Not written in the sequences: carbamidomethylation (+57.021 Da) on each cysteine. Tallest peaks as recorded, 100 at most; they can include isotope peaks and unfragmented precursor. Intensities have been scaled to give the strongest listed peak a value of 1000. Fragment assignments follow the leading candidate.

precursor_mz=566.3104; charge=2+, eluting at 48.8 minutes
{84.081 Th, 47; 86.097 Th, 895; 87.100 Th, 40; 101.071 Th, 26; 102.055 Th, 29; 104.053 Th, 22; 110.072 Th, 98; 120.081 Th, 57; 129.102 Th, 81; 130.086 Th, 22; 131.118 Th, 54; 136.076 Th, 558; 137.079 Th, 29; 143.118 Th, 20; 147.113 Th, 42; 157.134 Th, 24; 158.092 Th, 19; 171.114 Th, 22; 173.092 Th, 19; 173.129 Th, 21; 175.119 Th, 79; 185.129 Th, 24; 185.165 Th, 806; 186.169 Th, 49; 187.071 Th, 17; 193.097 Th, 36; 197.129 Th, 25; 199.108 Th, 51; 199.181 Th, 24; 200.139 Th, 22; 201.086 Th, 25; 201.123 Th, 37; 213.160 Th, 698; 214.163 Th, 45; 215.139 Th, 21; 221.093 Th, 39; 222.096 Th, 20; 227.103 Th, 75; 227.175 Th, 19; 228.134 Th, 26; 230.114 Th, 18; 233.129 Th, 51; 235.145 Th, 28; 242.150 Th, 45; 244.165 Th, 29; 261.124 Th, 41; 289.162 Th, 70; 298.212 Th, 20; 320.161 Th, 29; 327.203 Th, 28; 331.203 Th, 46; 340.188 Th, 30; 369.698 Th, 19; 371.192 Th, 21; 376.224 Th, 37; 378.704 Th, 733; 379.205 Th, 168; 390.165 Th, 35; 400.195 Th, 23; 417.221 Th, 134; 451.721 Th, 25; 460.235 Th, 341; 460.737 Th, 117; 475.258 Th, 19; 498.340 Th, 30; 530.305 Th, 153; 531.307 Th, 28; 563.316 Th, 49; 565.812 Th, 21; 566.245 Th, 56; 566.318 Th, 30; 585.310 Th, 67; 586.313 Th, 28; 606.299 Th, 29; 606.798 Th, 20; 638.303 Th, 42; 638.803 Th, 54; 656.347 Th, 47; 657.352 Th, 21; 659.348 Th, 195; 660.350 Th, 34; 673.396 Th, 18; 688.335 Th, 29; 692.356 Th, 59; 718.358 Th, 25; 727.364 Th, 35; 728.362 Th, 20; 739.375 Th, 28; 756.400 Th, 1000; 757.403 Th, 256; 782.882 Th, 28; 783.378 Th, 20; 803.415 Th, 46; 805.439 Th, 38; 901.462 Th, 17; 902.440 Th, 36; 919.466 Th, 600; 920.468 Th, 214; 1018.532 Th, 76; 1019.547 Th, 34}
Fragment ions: y1 +R = 175.119, y3 +GG = 289.162, y4 +Q = 417.221, y5 +I = 530.305, y6 +E = 659.348, y7 +P = 756.400, y7^2+ = 378.704, y8 +Y = 919.466, y8^2+ = 460.235, y9 +V = 1018.532, b2 +IV = 213.160, b3 +Y = 376.224, y1-NH3 = 158.092, y4-NH3 = 400.195, y7-NH3 = 739.375, y7-H2O^2+ = 369.698, y8-H2O = 901.462, y8-NH3 = 902.440, y8-NH3^2+ = 451.721, a2 = 185.165, int PE-CO = 199.108, int PE = 227.103, int YP-CO = 233.129, int IQ = 242.150, int YP = 261.124, int PEI = 340.188, int EIQ = 371.192, int YPE = 390.165, L/I immonium = 86.097, Q immonium = 101.071, E immonium = 102.055, Y immonium = 136.076, L/I immonium M+1 = 87.100, Y immonium M+1 = 137.079, a2 M+1 = 186.169, b2 M+1 = 214.163, y7^2+ M+1 = 379.205, y8^2+ M+1 = 460.737, y5 M+1 = 531.307, y6 M+1 = 660.350, y7 M+1 = 757.403, y8 M+1 = 920.468
Peptide call: IVYPEIQGGR
Confidence: fairly high
Not ruled out: none
PTMs: none | Elemental formula: C51H82N14O15 | Precursor error: -1.9 ppm | Share of listed intensity explained: 80% | Precursor neutral mass: 1130.606 Da

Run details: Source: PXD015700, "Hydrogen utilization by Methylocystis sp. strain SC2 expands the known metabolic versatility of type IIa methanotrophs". Sample organism: Methylocystis hydrogenophila. Sample details: strain: SC2; material: cells. Protein cleavage by trypsin. The instrument used was Q Exactive.